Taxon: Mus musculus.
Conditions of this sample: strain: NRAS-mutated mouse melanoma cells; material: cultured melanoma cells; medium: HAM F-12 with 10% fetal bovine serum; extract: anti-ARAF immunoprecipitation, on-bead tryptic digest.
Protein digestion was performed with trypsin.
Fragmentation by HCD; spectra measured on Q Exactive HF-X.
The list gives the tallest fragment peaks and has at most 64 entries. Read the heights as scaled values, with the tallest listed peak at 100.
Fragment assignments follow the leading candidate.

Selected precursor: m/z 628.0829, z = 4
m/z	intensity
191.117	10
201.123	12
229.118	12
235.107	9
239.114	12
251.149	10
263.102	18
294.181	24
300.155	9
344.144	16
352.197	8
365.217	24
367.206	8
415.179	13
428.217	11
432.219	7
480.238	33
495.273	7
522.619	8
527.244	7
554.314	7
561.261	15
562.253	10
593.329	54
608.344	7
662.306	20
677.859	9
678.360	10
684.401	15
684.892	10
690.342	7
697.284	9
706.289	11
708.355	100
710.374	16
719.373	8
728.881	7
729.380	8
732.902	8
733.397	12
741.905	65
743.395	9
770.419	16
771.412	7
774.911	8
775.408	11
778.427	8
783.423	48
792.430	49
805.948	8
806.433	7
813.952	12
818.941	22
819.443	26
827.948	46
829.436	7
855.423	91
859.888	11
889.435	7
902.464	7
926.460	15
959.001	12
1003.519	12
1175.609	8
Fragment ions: 294.181 is y2 +FK, 365.217 is y3 +A, 593.329 is y5 +LD, 708.355 is y6 +D, 855.423 is y7 +F, 428.217 is y7++, 926.460 is y8 +A, 367.206 is b3 +KTH, 554.314 is b9++, 741.905 is b12++ +FLD, 792.430 is b13++ +T, 827.948 is b14++ +A, 959.001 is b16++ +FD, 690.342 is y6-H2O, 806.433 is b7-NH3, 732.902 is b12-H2O++, 733.397 is b12-NH3++, 783.423 is b13-H2O++, 818.941 is b14-H2O++, 201.123 is LD-CO internal, 229.118 is LD internal, 235.107 is FD-CO internal, 239.114 is TH internal, 251.149 is HL internal, 263.102 is FD internal, 300.155 is LDA internal, 344.144 is DLD internal, 352.197 is THL internal, 415.179 is DLDA internal, 819.443 is b14-H2O++ isotope
Putative IDs:
1. KTHLTELQRFLDTAFDLDAFK (firm)
PTMs: none | Molecular formula: C115H177N29O34 | Calculated mass: 2508.3013 Da | Share of listed intensity explained: 68% | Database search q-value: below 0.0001 | Species: Mus musculus | Measured neutral mass: 2508.302 Da | Order not fixed by the main ion series: K1-H3, L4-R9, F10-D12, L17-D18, F20-K21